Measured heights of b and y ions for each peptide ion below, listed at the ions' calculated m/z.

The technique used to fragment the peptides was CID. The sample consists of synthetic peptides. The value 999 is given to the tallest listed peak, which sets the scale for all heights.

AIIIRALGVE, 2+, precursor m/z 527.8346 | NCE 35
185.128 [90] [b2]
247.129 [50] [y2]
298.213 [110] [b3]
304.150 [290] [y3]
404.774 [30] [b8²⁺]
411.297 [70] [b4]
417.234 [80] [y4]
435.774 [310] [y8²⁺]
454.308 [370] [b9²⁺]
488.271 [80] [y5]
492.316 [70] [y9²⁺]
567.398 [100] [b5]
638.435 [100] [b6]
644.373 [160] [y6]
751.519 [999] [b7]
757.457 [260] [y7]
808.540 [140] [b8]
870.541 [370] [y8]
907.609 [420] [b9]

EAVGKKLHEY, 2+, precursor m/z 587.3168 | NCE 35
182.081 [30] [y1]
201.087 [70] [b2]
300.155 [30] [b3]
311.124 [40] [y2]
409.232 [20] [y6²⁺]
432.259 [110] [b8²⁺]
437.743 [80] [y7²⁺]
448.183 [160] [y3]
485.272 [10] [b5]
487.277 [999] [y8²⁺]
496.780 [759] [b9²⁺]
522.795 [270] [y9²⁺]
561.267 [100] [y4]
613.367 [40] [b6]
689.362 [170] [y5]
726.451 [70] [b7]
817.457 [40] [y6]
863.510 [220] [b8]
874.478 [280] [y7]
973.547 [50] [y8]

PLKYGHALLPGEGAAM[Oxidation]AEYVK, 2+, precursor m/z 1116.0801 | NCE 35
409.245 [20] [y3]
502.302 [20] [b4]
542.753 [20] [y10²⁺]
609.324 [10] [y5]
696.383 [50] [b6]
767.420 [60] [b7]
768.392 [20] [y15²⁺]
827.397 [10] [y7]
880.504 [150] [b8]
911.961 [20] [b18²⁺]
946.964 [10] [y18²⁺]
955.455 [50] [y9]
993.588 [759] [b9]
1011.012 [100] [y19²⁺]
1043.027 [210] [b20²⁺]
1067.554 [20] [y20²⁺]
1084.498 [999] [y10]
1090.641 [10] [b10]
1141.519 [20] [y11]
1238.572 [549] [y12]
1276.705 [60] [b12]
1333.726 [10] [b13]
1351.656 [120] [y13]
1404.763 [20] [b14]
1464.740 [90] [y14]
1475.801 [20] [b15]
1535.777 [60] [y15]
1672.836 [20] [y16]
1729.858 [30] [y17]
1822.916 [20] [b18]
1892.921 [20] [y18]

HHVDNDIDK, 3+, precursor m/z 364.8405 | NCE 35
147.113 [90] [y1]
187.600 [20] [b3²⁺]
188.116 [20] [y3²⁺]
245.114 [280] [b4²⁺]
262.140 [80] [y2]
275.125 [140] [b2]
302.135 [150] [b5²⁺]
359.649 [999] [b6²⁺]
374.194 [40] [b3]
375.224 [170] [y3]
409.698 [50] [y7²⁺]
416.191 [80] [b7²⁺]
473.704 [130] [b8²⁺]
478.228 [20] [y8²⁺]
489.220 [160] [b4]
490.251 [180] [y4]
603.263 [20] [b5]
604.294 [110] [y5]
718.290 [80] [b6]
719.321 [60] [y6]

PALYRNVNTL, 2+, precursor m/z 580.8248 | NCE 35
169.097 [68] [b2]
233.150 [159] [y2]
282.181 [114] [b3]
347.193 [68] [y3]
407.732 [91] [b7²⁺]
445.245 [68] [b4]
464.754 [409] [b8²⁺]
496.780 [45] [y8²⁺]
515.277 [999] [b9²⁺]
560.304 [45] [y5]
601.346 [114] [b5]
715.389 [91] [b6]
716.405 [159] [y6]
814.457 [431] [b7]
879.468 [318] [y7]
928.500 [318] [b8]
992.552 [363] [y8]
1029.548 [45] [b9]
1063.589 [68] [y9]

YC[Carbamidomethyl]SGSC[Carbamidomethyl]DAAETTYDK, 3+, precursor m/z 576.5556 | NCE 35
262.140 [250] [y2]
263.629 [100] [y4²⁺]
324.101 [300] [b2]
378.674 [100] [y6²⁺]
411.133 [100] [b3]
414.193 [125] [y7²⁺]
425.203 [225] [y3]
449.711 [100] [y8²⁺]
468.155 [125] [b4]
507.225 [75] [y9²⁺]
526.251 [225] [y4]
555.187 [999] [b5]
587.240 [75] [y10²⁺]
627.298 [450] [y5]
659.267 [25] [y12²⁺]
702.783 [250] [y13²⁺]
715.217 [200] [b6]
756.341 [750] [y6]
782.798 [325] [y14²⁺]
827.378 [400] [y7]
830.244 [650] [b7]
898.415 [75] [y8]
901.281 [650] [b8]
972.319 [125] [b9]
1013.442 [50] [y9]
1101.361 [25] [b10]

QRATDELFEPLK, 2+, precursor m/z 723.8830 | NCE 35
260.197 [50] [y2]
285.167 [30] [b2]
356.204 [10] [b3]
357.250 [659] [y3]
457.252 [30] [b4]
481.241 [20] [b8²⁺]
486.292 [70] [y4]
545.762 [30] [b9²⁺]
546.285 [20] [y9²⁺]
572.279 [569] [b5]
594.288 [50] [b10²⁺]
633.361 [90] [y5]
650.830 [30] [b11²⁺]
659.854 [70] [y11²⁺]
701.321 [210] [b6]
746.445 [120] [y6]
814.405 [200] [b7]
875.487 [549] [y7]
961.474 [230] [b8]
990.514 [40] [y8]
1090.516 [999] [b9]
1091.562 [659] [y9]
1162.599 [90] [y10]
1187.569 [10] [b10]
1300.653 [160] [b11]
1318.700 [30] [y11]

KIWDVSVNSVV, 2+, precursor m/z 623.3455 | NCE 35
217.155 [41] [y2]
418.230 [41] [y4]
428.266 [82] [b3]
515.272 [347] [b9²⁺]
517.298 [61] [y5]
543.293 [61] [b4]
564.806 [999] [b10²⁺]
604.330 [408] [y6]
642.361 [754] [b5]
703.398 [41] [y7]
729.393 [61] [b6]
818.425 [41] [y8]
828.461 [184] [b7]
942.504 [82] [b8]
1004.505 [20] [y9]
1029.536 [224] [b9]
1128.605 [82] [b10]